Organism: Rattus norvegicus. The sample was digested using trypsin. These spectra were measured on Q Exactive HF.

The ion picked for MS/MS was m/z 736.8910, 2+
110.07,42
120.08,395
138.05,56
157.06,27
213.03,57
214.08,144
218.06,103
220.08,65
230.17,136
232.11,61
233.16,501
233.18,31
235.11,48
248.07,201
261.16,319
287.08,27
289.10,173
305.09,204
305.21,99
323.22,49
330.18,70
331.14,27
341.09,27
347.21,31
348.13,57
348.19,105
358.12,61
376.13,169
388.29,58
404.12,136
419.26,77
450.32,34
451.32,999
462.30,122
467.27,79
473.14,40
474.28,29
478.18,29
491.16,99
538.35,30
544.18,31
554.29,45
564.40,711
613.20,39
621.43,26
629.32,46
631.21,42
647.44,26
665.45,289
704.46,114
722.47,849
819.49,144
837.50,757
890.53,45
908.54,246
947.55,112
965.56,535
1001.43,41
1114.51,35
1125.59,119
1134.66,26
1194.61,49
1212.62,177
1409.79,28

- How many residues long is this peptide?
  The peptide has 11 residues.

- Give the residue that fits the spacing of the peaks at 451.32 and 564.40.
  Here the gap is 113.08, a match for leucine or isoleucine (L/I) with its residue mass of 113.08.

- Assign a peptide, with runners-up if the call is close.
  LFSC[+57.0215]GADGTLK[+304.2071], 0.99

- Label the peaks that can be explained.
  {"120.08": "immonium F", "218.06": "internal C[+57.0215]G", "220.08": "internal SC[+57.0215]-CO", "233.16": "a2", "235.11": "internal FS", "248.07": "internal SC[+57.0215]", "261.16": "b2", "287.08": "internal SC[+57.0215]G-H2O", "289.10": "internal C[+57.0215]GA", "305.09": "internal SC[+57.0215]G", "305.21": "intact tag", "330.18": "b3-H2O", "348.19": "b3", "376.13": "internal SC[+57.0215]GA", "404.12": "internal C[+57.0215]GAD", "419.26": "y5++", "451.32": "y1", "474.28": "y7-H2O++", "554.29": "y8-H2O++", "564.40": "y2", "647.44": "y3-H2O", "665.45": "y3", "704.46": "y4-H2O", "722.47": "y4", "819.49": "y5-H2O", "837.50": "y5", "890.53": "y6-H2O", "908.54": "y6", "947.55": "y7-H2O", "965.56": "y7", "1125.59": "y8", "1194.61": "y9-H2O", "1212.62": "y9"}

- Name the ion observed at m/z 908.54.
  That's y6 at m/z 908.54, in other words the last 6 residues (ADGTLK), charge 1+.